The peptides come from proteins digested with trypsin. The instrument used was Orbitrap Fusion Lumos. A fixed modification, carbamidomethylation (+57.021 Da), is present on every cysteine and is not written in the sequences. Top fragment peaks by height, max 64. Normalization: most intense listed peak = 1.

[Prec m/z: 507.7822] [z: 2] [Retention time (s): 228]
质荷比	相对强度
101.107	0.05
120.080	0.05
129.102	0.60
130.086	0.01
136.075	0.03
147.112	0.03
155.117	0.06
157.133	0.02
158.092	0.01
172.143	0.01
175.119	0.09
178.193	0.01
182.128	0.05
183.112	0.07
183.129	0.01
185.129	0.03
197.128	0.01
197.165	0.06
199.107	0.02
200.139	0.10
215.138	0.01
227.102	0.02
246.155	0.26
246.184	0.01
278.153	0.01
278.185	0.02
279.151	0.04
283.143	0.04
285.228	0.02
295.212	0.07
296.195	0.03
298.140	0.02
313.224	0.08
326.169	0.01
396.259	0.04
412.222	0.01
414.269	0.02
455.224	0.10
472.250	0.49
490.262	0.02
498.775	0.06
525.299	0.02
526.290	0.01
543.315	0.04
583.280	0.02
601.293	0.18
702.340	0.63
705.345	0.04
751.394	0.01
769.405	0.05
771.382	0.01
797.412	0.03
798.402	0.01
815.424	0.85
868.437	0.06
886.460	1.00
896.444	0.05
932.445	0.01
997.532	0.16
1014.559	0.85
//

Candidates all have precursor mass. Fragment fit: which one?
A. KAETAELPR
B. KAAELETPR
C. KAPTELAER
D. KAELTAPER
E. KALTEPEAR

E: KALTEPEAR. How many b and y ions match? 4 for A, 4 for B, 4 for C, 6 for D and 12 for E.

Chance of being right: 99%
Annotated peaks: 101.107 (a1), 157.133 (internal AL-CO), 158.092 (y1-NH3), 172.143 (a2), 175.119 (y1), 182.128 (b2-H2O), 183.112 (b2-NH3), 183.129 (b2-H2O isotope), 185.129 (internal AL), 197.128 (internal LT-H2O), 199.107 (internal EP-CO), 200.139 (b2), 215.138 (internal LT), 227.102 (internal EP), 246.155 (y2), 285.228 (a3), 295.212 (b3-H2O), 296.195 (b3-NH3), 298.140 (internal PEA), 313.224 (b3), 396.259 (b4-H2O), 414.269 (b4), 455.224 (y4-NH3), 472.250 (y4), 498.775 (precursor-H2O++), 525.299 (b5-H2O), 526.290 (b5-NH3), 543.315 (b5), 583.280 (y5-H2O), 601.293 (y5), 702.340 (y6), 751.394 (b7-H2O), 769.405 (b7), 797.412 (y7-H2O), 798.402 (y7-NH3), 815.424 (y7), 886.460 (y8), 1014.559 (precursor)